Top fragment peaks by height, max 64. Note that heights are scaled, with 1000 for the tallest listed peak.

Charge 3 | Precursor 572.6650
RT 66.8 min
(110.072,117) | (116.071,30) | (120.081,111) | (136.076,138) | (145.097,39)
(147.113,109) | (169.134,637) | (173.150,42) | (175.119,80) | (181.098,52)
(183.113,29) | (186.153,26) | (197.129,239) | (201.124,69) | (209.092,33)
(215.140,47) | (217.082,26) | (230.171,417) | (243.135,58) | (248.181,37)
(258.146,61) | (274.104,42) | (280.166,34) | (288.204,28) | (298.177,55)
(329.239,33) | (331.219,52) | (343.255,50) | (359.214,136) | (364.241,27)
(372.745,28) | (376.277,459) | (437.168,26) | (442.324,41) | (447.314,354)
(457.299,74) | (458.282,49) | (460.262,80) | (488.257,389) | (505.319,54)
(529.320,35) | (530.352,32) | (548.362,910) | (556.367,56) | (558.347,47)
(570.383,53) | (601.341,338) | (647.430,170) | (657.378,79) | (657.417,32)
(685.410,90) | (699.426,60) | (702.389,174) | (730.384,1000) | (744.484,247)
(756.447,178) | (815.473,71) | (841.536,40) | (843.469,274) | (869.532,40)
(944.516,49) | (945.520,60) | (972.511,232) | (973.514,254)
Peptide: (+229.16)-EELELEPVTAK(+229.16) (very high)
PTMs: a TMT 6/10/11-plex tag on the N-terminus and a TMT 6/10/11-plex tag on K11; Precursor mass error: -1.6 ppm; Share of listed intensity explained: 77%; Cleavages seen: 10 of 10; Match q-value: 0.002; Protein match: Homeotic protein female sterile (fs(1)h, P13709); Residues: 143-153; Organism: Drosophila melanogaster; Neutral mass: 1714.973 Da
Annotation:
m/z 169.134: internal PV-CO
m/z 183.113: internal VT-H2O
m/z 197.129: internal PV
m/z 201.124: internal VT
m/z 215.140: internal EL-CO
m/z 230.171: intact tag
m/z 243.135: internal EL
m/z 280.166: internal PVT-H2O
m/z 298.177: internal PVT
m/z 331.219: a1+
m/z 359.214: b1+
m/z 372.745: y5++
m/z 376.277: y1+
m/z 447.314: y2+
m/z 460.262: a2+
m/z 488.257: b2+
m/z 530.352: y3-H2O+
m/z 548.362: y3+
m/z 601.341: b3+
m/z 647.430: y4+
m/z 702.389: a4+
m/z 730.384: b4+
m/z 744.484: y5+
m/z 815.473: a5+
m/z 843.469: b5+
m/z 944.516: a6+
m/z 972.511: b6+
m/z 973.514: b6+ iso1

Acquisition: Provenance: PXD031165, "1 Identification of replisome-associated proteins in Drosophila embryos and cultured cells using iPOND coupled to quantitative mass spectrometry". The sample is from Drosophila melanogaster. Sample conditions: extract: iPOND streptavidin pull-down of EdU-labelled nascent chromatin; multiplexed conditions: EdU pulse and thymidine chase replicates. Proteolytic enzyme: trypsin. Fragment ions were generated by HCD.